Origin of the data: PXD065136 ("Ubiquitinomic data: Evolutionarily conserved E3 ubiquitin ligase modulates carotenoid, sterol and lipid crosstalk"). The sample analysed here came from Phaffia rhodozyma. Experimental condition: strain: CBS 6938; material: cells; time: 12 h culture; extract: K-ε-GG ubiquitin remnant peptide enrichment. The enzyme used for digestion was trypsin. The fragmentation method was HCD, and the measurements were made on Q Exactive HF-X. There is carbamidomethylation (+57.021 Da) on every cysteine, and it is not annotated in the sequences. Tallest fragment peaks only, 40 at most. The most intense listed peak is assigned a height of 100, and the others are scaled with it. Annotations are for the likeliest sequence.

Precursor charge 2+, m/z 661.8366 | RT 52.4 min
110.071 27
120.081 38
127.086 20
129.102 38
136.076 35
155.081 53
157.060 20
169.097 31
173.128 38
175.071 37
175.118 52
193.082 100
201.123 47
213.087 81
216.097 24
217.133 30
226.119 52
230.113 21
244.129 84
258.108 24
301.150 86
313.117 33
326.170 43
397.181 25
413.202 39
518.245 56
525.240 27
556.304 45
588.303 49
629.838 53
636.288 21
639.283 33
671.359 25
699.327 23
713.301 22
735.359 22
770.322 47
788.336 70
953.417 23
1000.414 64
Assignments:
175.118	y1 +R
636.288	y4 +QWM(+15.99)
735.359	y5 +V
588.303	b4
671.359	y5-64
217.133	a2
629.838	precursor-64^2+
120.081	immonium F
Putative peptide: FPTK(+114.04)VQWM(+15.99)R
P(correct): 0.90
PTMs: a diglycine remnant of ubiquitin on K4 and oxidation on M8
Formula: C60H91N17O15S
Precursor mass error: -1.1 ppm
Share of listed intensity explained: 17%
Taxon: Phaffia rhodozyma
Neutral mass: 1321.659 Da
Residues the ladder does not order: F1-K4, Q6-M8